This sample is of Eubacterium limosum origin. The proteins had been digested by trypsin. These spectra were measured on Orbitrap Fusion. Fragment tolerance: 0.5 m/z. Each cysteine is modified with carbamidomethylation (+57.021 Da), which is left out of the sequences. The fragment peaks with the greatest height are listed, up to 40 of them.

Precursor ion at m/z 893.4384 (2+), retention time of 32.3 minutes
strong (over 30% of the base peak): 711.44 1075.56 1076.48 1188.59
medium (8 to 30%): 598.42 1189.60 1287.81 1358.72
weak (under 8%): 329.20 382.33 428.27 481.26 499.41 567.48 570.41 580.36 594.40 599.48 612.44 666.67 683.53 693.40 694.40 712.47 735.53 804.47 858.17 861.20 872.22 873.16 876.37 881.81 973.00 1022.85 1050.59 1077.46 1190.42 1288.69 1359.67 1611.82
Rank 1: GGVDVAVIPDEMVEAER
Est. probability: 90%
Modified residues: none | Calculated mass: 1784.8615 Da | Precursor mass error: +0.4 ppm | Share of listed intensity explained: 90% | Cleavages seen: 6 of 16 | Precursor neutral mass: 1784.862 Da | Stretches of unproven order: G1-D4, P9-E16
Peaks accounted for:
  329.20 b4+
  428.27 b5+
  481.26 b6-H2O+
  499.41 b6+
  570.41 a7+
  580.36 b7-H2O+
  598.42 b7+
  599.48 b7+ isotope
  683.53 a8+
  693.40 b8-H2O+
  694.40 b8-H2O+ isotope
  711.44 b8+
  712.47 b8+ isotope
  1075.56 y9+
  1076.48 y9+ isotope
  1188.59 y10+
  1189.60 y10+ isotope
  1287.81 y11+
  1288.69 y11+ isotope
  1358.72 y12+
  1359.67 y12+ isotope
  1611.82 b16+